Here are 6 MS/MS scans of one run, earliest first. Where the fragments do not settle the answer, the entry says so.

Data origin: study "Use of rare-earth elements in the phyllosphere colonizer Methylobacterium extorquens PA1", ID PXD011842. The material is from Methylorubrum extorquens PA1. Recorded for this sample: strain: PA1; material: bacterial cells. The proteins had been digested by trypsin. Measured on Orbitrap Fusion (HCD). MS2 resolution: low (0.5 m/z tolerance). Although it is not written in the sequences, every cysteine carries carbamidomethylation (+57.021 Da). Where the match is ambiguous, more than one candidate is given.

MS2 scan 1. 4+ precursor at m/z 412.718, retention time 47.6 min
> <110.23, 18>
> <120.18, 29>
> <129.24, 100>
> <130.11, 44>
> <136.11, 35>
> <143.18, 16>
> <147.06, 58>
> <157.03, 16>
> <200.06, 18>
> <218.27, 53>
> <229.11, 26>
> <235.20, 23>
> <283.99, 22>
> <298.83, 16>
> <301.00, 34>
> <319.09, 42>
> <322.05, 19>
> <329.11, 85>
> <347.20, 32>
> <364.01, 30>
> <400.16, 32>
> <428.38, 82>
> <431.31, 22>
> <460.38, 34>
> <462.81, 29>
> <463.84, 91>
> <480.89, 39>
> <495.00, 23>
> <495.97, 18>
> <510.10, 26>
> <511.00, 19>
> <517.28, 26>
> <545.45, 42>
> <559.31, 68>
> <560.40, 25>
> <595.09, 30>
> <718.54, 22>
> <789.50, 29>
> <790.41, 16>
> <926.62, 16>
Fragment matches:
- y(1), 147.06
- y(2), 218.27
- y(3), 347.20
- y(4), 460.38
- y(12) 3+, 462.81
- y(13) 3+, 517.28
- b(3), 400.16
- b(8) 2+, 495.00
- b(9) 2+, 559.31
- b(10) 2+, 595.09
- y(1)-H2O, 129.24
- y(2)-H2O, 200.06
- a(2), 235.20
- immonium H, 110.23
- immonium F, 120.18
- immonium Y, 136.11
Candidates:
1) VYHLDRGFEALEAK, probability 99%
Modified residues: none | Bond coverage: 9 of 13 | Measured neutral mass: 1646.843 Da | Stretches of unproven order: L4-F8

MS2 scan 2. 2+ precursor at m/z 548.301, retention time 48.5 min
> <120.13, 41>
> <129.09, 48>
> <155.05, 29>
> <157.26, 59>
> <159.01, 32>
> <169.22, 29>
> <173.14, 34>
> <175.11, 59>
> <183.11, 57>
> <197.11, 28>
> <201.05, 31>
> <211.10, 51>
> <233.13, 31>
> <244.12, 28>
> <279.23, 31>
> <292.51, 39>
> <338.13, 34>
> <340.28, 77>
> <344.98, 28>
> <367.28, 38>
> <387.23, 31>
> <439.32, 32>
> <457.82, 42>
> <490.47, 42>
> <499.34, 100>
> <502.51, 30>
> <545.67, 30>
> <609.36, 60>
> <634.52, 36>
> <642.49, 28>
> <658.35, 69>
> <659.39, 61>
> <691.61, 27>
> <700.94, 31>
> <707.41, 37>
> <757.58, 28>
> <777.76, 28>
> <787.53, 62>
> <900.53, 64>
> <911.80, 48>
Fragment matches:
- y(1), 175.11
- y(2), 338.13
- y(6), 707.41
- a(2) or y(1)-H2O, 157.26
- immonium F, 120.13
Candidates:
1) LAGFVAQAYR, probability 70%
Measured neutral mass: 1094.587 Da

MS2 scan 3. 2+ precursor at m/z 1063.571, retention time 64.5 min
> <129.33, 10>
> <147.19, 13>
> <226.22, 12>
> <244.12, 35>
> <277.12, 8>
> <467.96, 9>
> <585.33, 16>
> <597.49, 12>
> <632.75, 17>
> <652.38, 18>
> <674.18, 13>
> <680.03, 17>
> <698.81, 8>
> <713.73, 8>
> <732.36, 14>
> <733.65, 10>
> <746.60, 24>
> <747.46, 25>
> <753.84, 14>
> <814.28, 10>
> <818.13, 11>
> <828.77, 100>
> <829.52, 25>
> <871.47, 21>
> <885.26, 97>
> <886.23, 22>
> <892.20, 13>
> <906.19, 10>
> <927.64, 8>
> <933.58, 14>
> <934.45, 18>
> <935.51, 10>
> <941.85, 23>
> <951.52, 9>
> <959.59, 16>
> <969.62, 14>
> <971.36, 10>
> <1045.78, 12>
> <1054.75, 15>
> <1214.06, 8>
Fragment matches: none
Candidates: none found
Measured neutral mass: 2125.127 Da

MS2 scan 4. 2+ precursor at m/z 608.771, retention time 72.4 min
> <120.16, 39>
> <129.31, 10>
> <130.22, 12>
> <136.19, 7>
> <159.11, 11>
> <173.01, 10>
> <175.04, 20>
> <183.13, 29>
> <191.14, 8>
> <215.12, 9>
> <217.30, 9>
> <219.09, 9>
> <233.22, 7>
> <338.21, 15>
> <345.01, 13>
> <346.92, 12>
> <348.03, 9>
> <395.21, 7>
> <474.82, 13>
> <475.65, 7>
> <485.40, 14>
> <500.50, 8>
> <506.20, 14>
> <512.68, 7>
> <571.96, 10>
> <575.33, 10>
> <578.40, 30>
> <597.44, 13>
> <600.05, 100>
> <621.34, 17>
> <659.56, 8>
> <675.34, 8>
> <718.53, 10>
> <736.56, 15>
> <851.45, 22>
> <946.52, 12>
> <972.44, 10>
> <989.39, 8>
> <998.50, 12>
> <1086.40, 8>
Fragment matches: none
Candidates: not identified
Measured neutral mass: 1215.527 Da

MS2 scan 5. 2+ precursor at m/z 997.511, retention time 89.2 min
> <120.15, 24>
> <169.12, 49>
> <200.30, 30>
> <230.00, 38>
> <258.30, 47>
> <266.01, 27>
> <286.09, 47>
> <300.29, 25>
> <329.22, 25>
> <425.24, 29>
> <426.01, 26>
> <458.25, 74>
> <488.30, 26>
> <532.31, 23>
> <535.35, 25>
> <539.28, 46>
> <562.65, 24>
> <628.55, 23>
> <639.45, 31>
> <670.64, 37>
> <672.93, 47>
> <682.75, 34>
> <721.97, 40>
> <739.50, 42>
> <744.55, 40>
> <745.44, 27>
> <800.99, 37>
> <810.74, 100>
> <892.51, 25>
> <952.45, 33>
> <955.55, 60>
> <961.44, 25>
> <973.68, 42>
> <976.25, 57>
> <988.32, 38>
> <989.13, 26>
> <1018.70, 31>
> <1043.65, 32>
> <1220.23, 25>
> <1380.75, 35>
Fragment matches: none
Candidates: no confident match
Measured neutral mass: 1993.007 Da

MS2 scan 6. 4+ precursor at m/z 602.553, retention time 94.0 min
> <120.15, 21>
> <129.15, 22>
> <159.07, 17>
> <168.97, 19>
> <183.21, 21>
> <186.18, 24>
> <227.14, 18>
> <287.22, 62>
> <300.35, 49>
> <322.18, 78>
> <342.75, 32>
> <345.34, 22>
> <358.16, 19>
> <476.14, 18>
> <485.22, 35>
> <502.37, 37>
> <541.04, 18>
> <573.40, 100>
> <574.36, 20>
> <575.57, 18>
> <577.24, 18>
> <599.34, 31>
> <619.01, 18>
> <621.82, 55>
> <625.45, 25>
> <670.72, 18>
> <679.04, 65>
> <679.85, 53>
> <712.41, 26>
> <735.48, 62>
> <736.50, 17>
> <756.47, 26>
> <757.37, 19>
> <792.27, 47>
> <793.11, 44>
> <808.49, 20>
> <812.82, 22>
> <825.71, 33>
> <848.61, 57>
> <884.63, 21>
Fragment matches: none
Candidates: unidentified
Measured neutral mass: 2406.183 Da